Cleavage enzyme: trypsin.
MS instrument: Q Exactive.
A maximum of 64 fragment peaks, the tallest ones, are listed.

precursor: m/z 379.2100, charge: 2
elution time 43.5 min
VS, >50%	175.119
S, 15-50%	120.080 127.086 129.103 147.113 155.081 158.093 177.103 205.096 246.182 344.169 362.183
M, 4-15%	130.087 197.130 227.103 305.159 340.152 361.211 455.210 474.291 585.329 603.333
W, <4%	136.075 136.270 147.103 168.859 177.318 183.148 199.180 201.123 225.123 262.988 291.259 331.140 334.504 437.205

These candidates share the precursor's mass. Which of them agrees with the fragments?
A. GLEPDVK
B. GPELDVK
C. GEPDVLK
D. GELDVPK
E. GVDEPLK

B (GPELDVK). Matched fragment ions of the b and y series: 3 for A, 6 for B, 2 for C, 1 for D and 1 for E.

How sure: very likely
What each peak is: y1+ = 147.113 | y2+ = 246.182 | y3+ = 361.211 | y4+ = 474.291 | y5+ = 603.333 | b2+ = 155.081 | y1-H2O+ = 129.103 | y1-NH3+ = 130.087 | y5-H2O+ = 585.329 | a2+ = 127.086